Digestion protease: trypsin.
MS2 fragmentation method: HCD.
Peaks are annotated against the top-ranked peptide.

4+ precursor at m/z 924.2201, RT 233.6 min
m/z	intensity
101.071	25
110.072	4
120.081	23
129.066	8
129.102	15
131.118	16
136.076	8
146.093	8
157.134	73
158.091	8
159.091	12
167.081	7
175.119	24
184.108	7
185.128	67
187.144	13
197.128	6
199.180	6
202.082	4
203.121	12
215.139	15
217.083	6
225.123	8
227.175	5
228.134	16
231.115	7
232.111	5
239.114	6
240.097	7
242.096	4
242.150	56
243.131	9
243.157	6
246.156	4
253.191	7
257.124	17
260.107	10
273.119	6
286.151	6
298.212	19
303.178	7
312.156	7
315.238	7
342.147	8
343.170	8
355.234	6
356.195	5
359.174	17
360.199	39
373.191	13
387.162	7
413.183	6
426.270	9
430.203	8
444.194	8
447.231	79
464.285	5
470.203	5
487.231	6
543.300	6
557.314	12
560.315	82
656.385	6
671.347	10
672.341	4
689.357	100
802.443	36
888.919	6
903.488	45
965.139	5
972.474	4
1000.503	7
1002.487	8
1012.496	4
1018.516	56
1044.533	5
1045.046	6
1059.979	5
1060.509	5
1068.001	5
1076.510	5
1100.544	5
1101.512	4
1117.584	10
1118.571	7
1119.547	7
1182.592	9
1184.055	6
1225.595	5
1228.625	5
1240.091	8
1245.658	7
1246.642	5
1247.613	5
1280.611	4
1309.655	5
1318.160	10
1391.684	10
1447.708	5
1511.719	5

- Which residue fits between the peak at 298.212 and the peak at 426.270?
  The observed gap, 128.058, agrees with the residue mass of glutamine (Q), 128.059.

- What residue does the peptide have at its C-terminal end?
  Residue: arginine (R).

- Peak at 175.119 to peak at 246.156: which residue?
  Difference 71.037, in line with alanine (A) (residue mass 71.037).

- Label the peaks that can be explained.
  m/z 175.119: y1 +R
m/z 246.156: y2 +A
m/z 303.178: y3 +G
m/z 360.199: y4 +G
m/z 447.231: y5 +S
m/z 560.315: y6 +L
m/z 689.357: y7 +E
m/z 802.443: y8 +L
m/z 903.488: y9 +T
m/z 1018.516: y10 +D
m/z 1117.584: y11 +V
m/z 1044.533: y20++
m/z 1182.592: y22++ +FE
m/z 1318.160: y25++ +GVD
m/z 1391.684: y26++ +F
m/z 185.128: b2 +AL
m/z 298.212: b3 +L
m/z 426.270: b4 +Q
m/z 557.314: b5 +M
m/z 656.385: b6 +V
m/z 158.091: y1-NH3
m/z 286.151: y3-NH3
m/z 343.170: y4-NH3
m/z 430.203: y5-NH3
m/z 671.347: y7-H2O
m/z 1000.503: y10-H2O
m/z 1228.625: y12-NH3
m/z 157.134: a2
m/z 129.066: internal GA
m/z 187.144: internal TL-CO
m/z 197.128: internal TL-H2O
m/z 199.180: internal LL-CO
m/z 202.082: internal GSG
m/z 203.121: internal MV-CO
m/z 215.139: internal TL
m/z 217.083: internal DT
m/z 227.175: internal LL
m/z 228.134: internal VQ
m/z 231.115: internal MV
m/z 232.111: internal QM-CO
m/z 242.150: internal LQ
m/z 257.124: internal QQ
m/z 260.107: internal QM
m/z 273.119: internal SGGA
m/z 355.234: internal LLQ
m/z 356.195: internal VQQ
m/z 359.174: internal QMV
m/z 373.191: internal LQM
m/z 487.231: internal QMVQ
m/z 101.071: imm. Q
m/z 120.081: imm. F

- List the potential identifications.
  1. ALLQMVQQFGVDFEKRIEGSGDQVDTLELSGGAR (99%)